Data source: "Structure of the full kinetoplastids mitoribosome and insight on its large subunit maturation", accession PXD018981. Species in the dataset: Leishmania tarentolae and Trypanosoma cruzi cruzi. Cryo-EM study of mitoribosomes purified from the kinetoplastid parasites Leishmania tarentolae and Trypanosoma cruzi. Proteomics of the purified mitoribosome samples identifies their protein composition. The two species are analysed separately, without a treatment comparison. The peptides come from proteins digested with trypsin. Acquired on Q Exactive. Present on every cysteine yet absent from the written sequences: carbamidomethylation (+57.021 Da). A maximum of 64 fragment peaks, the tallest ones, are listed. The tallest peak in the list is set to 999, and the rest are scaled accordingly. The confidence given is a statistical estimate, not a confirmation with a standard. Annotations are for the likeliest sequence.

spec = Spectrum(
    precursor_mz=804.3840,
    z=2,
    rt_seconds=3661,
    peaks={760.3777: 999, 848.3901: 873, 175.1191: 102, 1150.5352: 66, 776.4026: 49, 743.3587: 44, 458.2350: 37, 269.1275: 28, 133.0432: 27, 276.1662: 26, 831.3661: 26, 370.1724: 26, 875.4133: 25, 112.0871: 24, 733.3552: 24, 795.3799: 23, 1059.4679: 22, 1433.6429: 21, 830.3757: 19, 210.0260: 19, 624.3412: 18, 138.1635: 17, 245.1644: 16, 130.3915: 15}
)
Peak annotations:
Imm-R-NH3 112.09
Imm-C(cam) 133.04
y1 175.12
y2 276.17
b4 458.24
b6 733.36
y6-NH3 743.36
y6 760.38
precursor-H2O 2+ 795.38
b7-H2O 830.38
b7-NH3 831.37
b7 848.39
y7 875.41
y9 1150.54
b12 1433.64
Candidate: ATERFQDPNCLTR (0.99)
Mods: only the fixed ones; Mass error: +0.8 ppm; Share of listed intensity explained: 92%; Protein's organism: Leishmania tarentolae; Order taken from the database: A1-R4, F5-Q6, P8-L11